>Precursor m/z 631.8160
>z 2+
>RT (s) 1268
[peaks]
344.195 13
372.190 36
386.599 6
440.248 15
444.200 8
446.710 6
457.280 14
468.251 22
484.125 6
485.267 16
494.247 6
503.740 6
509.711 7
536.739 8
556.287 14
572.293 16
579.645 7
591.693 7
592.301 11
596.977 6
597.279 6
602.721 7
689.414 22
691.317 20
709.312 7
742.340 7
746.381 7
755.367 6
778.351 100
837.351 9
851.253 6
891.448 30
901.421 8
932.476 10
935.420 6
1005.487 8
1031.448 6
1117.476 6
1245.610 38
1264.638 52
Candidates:
- SGLNISSSGDPTK: likely
Observed mass: 1261.617 Da
Fragment matches: y8 (778.351) | b4 (372.190) | y9 (891.448) | b5-NH3 (468.251) | y7 (691.317) | b6 (572.293) | b5 (485.267) | y10 (1005.487) | b8 (746.381) | y10-H2O++ (494.247)

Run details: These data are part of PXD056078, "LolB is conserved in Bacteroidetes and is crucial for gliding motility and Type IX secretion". This sample is of Flavobacterium johnsoniae origin. Cleavage enzyme: trypsin. Data acquired on timsTOF Pro.